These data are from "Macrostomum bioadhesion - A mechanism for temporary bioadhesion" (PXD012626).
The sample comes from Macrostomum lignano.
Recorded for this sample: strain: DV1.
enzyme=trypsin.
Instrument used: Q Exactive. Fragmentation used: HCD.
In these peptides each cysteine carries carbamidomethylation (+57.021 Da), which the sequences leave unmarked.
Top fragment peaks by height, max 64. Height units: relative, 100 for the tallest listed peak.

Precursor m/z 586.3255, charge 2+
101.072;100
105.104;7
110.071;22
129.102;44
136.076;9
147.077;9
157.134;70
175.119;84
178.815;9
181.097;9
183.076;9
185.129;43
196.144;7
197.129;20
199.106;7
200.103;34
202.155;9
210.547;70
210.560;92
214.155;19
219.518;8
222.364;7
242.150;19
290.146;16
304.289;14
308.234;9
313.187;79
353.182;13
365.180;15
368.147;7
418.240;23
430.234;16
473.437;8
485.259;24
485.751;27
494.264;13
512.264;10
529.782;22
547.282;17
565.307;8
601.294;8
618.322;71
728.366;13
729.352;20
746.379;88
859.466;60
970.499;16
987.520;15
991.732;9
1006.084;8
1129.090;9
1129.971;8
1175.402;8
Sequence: LAQLQAEKDR
Est. probability: 99%
Not ruled out: none found
Modified residues: none
Molecular formula: C49H86N16O17
Calculated mass: 1170.6357 Da
Precursor error: +0.6 ppm
Backbone bonds with an ion: 9 of 9
Order taken from the database: none
Explained peaks: 101.072 -> imm Q, 157.134 -> a2, 175.119 -> y1, 185.129 -> b2, 200.103 -> internal-AQ, 214.155 -> internal-QL-CO, 242.150 -> internal-QL, 290.146 -> y2, 313.187 -> b3, 365.180 -> y6-NH3^2, 418.240 -> y3, 430.234 -> y7^2, 485.259 -> y8-H2O^2, 485.751 -> y8-NH3^2, 494.264 -> y8^2, 529.782 -> y9^2, 547.282 -> y4, 601.294 -> y5-NH3, 618.322 -> y5, 728.366 -> y6-H2O, 729.352 -> y6-NH3, 746.379 -> y6, 859.466 -> y7, 970.499 -> y8-NH3, 987.520 -> y8